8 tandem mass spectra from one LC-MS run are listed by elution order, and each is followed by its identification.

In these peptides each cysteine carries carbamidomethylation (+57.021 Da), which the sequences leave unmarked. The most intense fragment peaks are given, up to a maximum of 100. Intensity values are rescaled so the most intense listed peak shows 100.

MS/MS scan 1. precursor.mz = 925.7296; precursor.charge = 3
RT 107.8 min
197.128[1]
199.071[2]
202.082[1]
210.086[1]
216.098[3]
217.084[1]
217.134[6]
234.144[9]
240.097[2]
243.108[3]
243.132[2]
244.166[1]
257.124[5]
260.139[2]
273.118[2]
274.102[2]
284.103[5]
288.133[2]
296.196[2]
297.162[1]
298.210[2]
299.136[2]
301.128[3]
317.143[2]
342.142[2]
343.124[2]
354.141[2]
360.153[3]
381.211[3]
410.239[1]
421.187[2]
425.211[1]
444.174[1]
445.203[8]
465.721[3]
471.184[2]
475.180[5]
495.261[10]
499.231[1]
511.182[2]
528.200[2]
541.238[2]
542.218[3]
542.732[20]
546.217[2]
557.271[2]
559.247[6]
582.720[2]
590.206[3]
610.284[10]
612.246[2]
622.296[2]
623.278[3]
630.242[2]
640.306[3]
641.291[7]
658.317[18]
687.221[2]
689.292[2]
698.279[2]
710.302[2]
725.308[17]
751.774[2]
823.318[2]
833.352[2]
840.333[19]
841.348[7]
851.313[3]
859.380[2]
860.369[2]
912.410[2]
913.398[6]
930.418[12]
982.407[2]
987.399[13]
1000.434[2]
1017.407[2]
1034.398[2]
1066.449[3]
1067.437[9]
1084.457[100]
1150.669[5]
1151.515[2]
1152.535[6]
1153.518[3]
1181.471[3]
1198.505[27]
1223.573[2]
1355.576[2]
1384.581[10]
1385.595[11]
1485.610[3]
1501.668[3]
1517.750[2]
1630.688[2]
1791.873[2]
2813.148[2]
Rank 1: TSQQNVSNASEGSTWNPFDDDNFSK, very high, 99%
Explained intensity: 76%
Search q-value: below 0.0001
Assigned peaks: 199.071 is SE-H2O internal, 202.082 is SN internal, 216.098 is SQ internal, 217.084 is SE internal, 234.144 is y_2, 243.108 is QN internal, 257.124 is QQ internal, 260.139 is TW-CO internal, 273.118 is SNA internal, 274.102 is SEG internal, 288.133 is TW internal, 299.136 is b_3-H2O, 301.128 is WN internal, 317.143 is b_3, 360.153 is PFD internal, 381.211 is y_3, 445.203 is b_4, 475.180 is PFDD internal, 495.261 is y_4, 499.231 is TWNP internal, 541.238 is b_5-H2O, 542.218 is b_5-NH3, 542.732 is y_9(2+), 559.247 is b_5, 590.206 is PFDDD internal, 610.284 is y_5, 640.306 is b_6-H2O, 641.291 is b_6-NH3, 658.317 is b_6, 725.308 is y_6, 823.318 is y_7-NH3, 840.333 is y_7, 859.380 is b_8, 912.410 is b_9-H2O, 913.398 is b_9-NH3, 930.418 is b_9, 987.399 is y_8, 1000.434 is b_10-NH3, 1066.449 is y_9-H2O, 1067.437 is y_9-NH3, 1084.457 is y_9, 1181.471 is y_10-NH3, 1198.505 is y_10, 1384.581 is y_11, 1385.595 is y_11+i, 1485.610 is y_12

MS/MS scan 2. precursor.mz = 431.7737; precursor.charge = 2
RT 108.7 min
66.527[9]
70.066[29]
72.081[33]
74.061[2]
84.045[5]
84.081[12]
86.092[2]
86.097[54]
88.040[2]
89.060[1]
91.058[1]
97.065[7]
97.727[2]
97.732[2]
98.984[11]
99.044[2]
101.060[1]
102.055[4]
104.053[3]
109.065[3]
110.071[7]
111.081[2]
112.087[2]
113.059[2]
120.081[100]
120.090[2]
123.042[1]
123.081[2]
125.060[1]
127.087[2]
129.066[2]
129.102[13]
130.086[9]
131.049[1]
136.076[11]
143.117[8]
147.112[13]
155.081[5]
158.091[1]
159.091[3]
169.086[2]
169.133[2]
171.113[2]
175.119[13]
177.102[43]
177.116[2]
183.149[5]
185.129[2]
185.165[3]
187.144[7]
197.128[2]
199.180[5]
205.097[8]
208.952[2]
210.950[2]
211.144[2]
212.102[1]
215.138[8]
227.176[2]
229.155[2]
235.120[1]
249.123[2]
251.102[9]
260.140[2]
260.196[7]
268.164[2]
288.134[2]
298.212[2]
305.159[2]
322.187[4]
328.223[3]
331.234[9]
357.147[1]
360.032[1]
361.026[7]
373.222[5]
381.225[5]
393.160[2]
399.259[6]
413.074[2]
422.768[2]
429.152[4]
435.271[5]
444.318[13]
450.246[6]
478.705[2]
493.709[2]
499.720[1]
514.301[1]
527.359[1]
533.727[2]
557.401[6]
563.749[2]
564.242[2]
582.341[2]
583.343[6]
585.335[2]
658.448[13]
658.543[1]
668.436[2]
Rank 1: GFTLIALK, very high, 99%
Explained intensity: 54%
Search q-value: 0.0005
Assigned peaks: 74.061 is T immonium, 84.081 is K-NH3 immonium, 86.097 is L/I immonium, 120.081 is F immonium, 129.102 is y_1-H2O, 130.086 is y_1-NH3, 147.112 is y_1, 177.102 is a_2, 185.129 is IA internal, 187.144 is TL-CO internal, 197.128 is TL-H2O internal, 199.180 is LI-CO internal, 205.097 is b_2, 215.138 is TL internal, 227.176 is LI internal, 249.123 is FT internal, 260.196 is y_2, 288.134 is b_3-H2O, 298.212 is LIA internal, 328.223 is TLI internal, 331.234 is y_3, 399.259 is TLIA internal, 422.768 is prec-H2O(2+), 444.318 is y_4, 514.301 is b_5-H2O, 557.401 is y_5, 585.335 is b_6-H2O, 658.448 is y_6

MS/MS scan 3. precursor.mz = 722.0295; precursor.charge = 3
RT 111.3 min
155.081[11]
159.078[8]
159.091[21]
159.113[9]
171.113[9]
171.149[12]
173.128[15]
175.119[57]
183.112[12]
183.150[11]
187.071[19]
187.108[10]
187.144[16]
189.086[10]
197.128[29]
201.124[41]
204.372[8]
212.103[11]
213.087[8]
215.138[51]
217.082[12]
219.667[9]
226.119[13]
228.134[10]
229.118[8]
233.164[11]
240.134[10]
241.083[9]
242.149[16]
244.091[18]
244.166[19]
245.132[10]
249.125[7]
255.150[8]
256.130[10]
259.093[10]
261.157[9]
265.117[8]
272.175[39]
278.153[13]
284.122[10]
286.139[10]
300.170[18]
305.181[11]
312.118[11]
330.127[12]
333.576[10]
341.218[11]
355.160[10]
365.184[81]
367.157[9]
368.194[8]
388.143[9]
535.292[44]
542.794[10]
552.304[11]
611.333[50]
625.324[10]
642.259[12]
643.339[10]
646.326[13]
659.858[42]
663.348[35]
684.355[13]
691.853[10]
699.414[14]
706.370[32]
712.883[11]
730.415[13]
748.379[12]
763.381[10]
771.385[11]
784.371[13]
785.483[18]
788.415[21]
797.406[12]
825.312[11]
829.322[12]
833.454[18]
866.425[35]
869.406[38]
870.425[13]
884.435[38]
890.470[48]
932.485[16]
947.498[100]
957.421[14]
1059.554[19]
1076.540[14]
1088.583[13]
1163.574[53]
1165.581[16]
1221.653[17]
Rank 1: LTVEEATASVSEGGGLQGISMK, very high, 99%
Explained intensity: 36%
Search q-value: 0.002
Assigned peaks: 187.144 is a_2, 197.128 is b_2-H2O, 215.138 is b_2, 228.134 is GGL internal, 244.091 is EGG internal, 278.153 is y_2, 312.118 is EEA-H2O internal, 330.127 is EEA internal, 365.184 is y_3, 535.292 is y_5, 625.324 is b_6-H2O, 646.326 is y_6-NH3, 663.348 is y_6, 797.406 is b_8-H2O, 833.454 is y_8, 884.435 is b_9-H2O, 890.470 is y_9, 947.498 is y_10, 1076.540 is y_11, 1163.574 is y_12

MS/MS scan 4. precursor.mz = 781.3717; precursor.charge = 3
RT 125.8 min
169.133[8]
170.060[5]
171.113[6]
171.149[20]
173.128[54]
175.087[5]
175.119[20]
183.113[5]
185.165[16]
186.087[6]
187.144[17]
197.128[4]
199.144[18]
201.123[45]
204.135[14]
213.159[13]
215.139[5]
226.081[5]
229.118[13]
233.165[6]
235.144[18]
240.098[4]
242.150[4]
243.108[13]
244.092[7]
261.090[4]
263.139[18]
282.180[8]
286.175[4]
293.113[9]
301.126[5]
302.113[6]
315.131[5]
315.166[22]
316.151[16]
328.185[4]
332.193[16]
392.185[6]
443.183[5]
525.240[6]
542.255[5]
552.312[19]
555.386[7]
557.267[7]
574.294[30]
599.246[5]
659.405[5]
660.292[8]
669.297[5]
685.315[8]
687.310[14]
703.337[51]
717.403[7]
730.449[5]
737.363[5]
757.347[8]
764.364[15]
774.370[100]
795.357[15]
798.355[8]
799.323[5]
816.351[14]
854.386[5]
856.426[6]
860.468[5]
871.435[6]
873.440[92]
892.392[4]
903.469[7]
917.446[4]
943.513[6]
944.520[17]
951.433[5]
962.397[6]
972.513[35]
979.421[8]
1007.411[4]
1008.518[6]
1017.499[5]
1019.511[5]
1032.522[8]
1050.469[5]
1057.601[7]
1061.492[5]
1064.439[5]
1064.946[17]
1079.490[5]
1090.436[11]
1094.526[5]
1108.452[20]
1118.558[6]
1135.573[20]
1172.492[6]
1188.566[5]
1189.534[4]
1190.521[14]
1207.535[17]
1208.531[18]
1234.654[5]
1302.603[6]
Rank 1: SLDWNAEYEVYVVAENQQGK, very high, 99%
Explained intensity: 65%
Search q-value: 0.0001
Assigned peaks: 171.113 is VA internal, 171.149 is VV-CO internal, 173.128 is a_2, 183.113 is b_2-H2O, 186.087 is NA internal, 199.144 is VV internal, 201.123 is b_2, 204.135 is y_2, 226.081 is EN-H2O internal, 229.118 is LD internal, 235.144 is VY-CO internal, 243.108 is NQ internal, 244.092 is EN internal, 263.139 is VY internal, 293.113 is EY internal, 302.113 is DW internal, 315.131 is NAE internal, 315.166 is y_3-NH3, 316.151 is b_3, 332.193 is y_3, 392.185 is YEV internal, 557.267 is y_5-NH3, 574.294 is y_5, 599.246 is b_5-NH3, 669.297 is b_6-H2O, 687.310 is b_6, 703.337 is y_6, 757.347 is y_7-NH3, 774.370 is y_7, 799.323 is b_7-NH3, 816.351 is b_7, 856.426 is y_8-NH3, 873.440 is y_8, 962.397 is b_8-NH3, 972.513 is y_9, 979.421 is b_8, 1090.436 is b_9-H2O, 1108.452 is b_9, 1118.558 is y_10-NH3, 1135.573 is y_10, 1207.535 is b_10, 1208.531 is b_10+i, 1234.654 is y_11

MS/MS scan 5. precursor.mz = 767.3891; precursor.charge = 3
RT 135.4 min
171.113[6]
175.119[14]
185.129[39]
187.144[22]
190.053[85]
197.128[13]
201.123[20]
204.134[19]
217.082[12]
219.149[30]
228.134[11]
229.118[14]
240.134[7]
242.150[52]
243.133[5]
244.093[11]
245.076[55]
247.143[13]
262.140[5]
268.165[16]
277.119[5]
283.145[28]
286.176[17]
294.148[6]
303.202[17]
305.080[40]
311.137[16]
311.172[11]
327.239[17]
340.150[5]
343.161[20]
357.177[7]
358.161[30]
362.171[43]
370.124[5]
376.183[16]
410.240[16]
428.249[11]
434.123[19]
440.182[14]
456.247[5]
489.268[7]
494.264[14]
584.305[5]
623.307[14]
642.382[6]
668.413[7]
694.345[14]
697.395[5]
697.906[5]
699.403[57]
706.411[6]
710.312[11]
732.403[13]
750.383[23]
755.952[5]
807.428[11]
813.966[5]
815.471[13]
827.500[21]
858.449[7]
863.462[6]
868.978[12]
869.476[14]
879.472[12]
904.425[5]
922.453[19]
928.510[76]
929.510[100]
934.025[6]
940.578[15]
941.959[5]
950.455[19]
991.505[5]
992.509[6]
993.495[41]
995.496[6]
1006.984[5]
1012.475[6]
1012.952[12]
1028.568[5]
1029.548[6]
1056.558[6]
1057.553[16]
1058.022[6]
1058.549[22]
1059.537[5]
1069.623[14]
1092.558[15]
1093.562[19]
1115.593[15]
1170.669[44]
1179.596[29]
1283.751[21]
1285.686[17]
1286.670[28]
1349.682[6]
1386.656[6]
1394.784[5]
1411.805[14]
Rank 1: [+42.0106]-M[+15.9949]DELQDVQLTEIKPLLNDK, high, 90%
Explained intensity: 29%
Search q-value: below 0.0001
Assigned peaks: 190.053 is b_1, 262.140 is y_2, 305.080 is b_2, 340.150 is DEL-H2O internal, 343.161 is QDV internal, 357.177 is LQD internal, 358.161 is DEL internal, 370.124 is b_3-CH4SO, 376.183 is y_3, 434.123 is b_3, 456.247 is LQDV internal, 489.268 is y_4, 642.382 is y_11(2+), 697.906 is y_12-NH3(2+), 699.403 is y_6, 706.411 is y_12(2+), 755.952 is y_13(2+), 827.500 is y_7, 868.978 is y_15-NH3(2+), 869.476 is y_15-NH3(2+)+i, 934.025 is y_16(2+), 940.578 is y_8, 1069.623 is y_9, 1170.669 is y_10, 1283.751 is y_11, 1394.784 is y_12-NH3, 1411.805 is y_12

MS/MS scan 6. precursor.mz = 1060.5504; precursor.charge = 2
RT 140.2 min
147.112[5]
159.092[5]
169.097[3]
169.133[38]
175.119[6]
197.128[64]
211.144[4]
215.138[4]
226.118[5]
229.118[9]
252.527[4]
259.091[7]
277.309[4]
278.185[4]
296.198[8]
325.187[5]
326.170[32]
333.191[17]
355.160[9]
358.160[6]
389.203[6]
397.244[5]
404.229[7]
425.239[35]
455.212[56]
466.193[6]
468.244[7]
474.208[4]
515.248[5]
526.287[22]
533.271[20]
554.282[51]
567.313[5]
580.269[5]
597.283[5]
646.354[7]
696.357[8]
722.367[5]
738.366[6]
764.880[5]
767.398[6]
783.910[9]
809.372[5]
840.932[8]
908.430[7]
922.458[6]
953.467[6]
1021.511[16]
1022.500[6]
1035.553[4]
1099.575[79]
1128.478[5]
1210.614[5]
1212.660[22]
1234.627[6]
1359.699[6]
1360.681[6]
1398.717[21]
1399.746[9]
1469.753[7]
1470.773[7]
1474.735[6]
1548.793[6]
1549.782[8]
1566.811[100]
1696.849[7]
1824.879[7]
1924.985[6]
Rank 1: VPVEEPAGELPLNEIEAWK, very high, 99%
Explained intensity: 83%
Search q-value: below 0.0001
Assigned peaks: 147.112 is y_1, 159.092 is W immonium, 169.097 is PA internal, 169.133 is a_2, 197.128 is b_2, 211.144 is LP internal, 226.118 is PAG internal, 229.118 is VE internal, 259.091 is EE internal, 278.185 is b_3-H2O, 296.198 is b_3, 325.187 is PLN internal, 326.170 is PVE internal, 333.191 is y_2, 355.160 is EPAG internal, 358.160 is VEE internal, 397.244 is a_4, 404.229 is y_3, 425.239 is b_4, 455.212 is PVEE internal, 468.244 is PAGEL internal, 526.287 is a_5, 533.271 is y_4, 554.282 is b_5, 567.313 is PLNEI internal, 646.354 is y_5, 696.357 is PLNEIE internal, 722.367 is b_7, 783.910 is y_14(2+), 908.430 is b_9, 1021.511 is b_10, 1099.575 is y_9, 1212.660 is y_10, 1398.717 is y_12, 1469.753 is y_13, 1474.735 is b_14, 1548.793 is y_14-H2O, 1549.782 is y_14-NH3, 1566.811 is y_14, 1824.879 is y_16

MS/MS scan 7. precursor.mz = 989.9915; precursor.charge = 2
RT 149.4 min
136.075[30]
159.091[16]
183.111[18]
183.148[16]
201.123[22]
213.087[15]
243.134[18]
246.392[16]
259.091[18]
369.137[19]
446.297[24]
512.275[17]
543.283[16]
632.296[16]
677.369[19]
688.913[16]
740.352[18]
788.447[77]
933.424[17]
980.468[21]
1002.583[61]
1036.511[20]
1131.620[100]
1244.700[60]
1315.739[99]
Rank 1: ESCTWALETLGGLDTVVK, high, 90%
Explained intensity: 65%
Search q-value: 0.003
Assigned peaks: 159.091 is W immonium, 183.111 is TV-H2O internal, 201.123 is TV internal, 243.134 is LE internal, 446.297 is y_4, 788.447 is y_8, 1002.583 is y_10, 1131.620 is y_11, 1244.700 is y_12, 1315.739 is y_13

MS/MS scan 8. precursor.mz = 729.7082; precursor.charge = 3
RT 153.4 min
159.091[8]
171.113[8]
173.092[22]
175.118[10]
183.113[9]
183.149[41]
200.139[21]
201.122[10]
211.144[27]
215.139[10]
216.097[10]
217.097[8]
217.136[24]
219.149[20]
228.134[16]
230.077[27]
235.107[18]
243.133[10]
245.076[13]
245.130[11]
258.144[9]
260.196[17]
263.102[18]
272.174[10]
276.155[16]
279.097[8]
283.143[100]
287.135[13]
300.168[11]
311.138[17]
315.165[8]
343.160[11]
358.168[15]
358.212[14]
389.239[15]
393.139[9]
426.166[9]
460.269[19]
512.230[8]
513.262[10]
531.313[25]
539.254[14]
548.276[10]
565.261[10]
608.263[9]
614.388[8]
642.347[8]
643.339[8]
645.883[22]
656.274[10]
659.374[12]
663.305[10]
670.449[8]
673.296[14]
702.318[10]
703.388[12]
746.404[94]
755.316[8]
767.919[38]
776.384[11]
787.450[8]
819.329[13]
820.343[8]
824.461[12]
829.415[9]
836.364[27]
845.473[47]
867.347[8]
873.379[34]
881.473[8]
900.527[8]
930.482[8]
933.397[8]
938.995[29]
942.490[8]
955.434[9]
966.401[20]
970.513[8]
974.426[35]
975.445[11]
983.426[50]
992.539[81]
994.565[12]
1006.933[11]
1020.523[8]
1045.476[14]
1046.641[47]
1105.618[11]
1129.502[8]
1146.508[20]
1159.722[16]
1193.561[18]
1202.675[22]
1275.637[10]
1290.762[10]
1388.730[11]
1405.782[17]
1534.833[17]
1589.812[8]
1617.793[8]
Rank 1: FYDNIEDMIGYRPLSLIK, very high, 99%
Explained intensity: 24%
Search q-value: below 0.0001
Assigned peaks: 260.196 is y_2, 283.143 is a_2, 311.138 is b_2, 343.160 is DNI internal, 393.139 is YDN internal, 426.166 is b_3, 645.883 is y_11(2+), 670.449 is y_6, 703.388 is y_12(2+), 767.919 is y_13(2+), 824.461 is y_14(2+), 881.473 is y_15(2+), 930.482 is y_16-NH3(2+), 938.995 is y_16(2+), 1020.523 is y_17(2+), 1046.641 is y_9, 1159.722 is y_10, 1290.762 is y_11, 1405.782 is y_12, 1534.833 is y_13

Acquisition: Source species: Mus musculus. The digesting enzyme was trypsin. Mass spectrometer Q Exactive Plus, fragmentation HCD.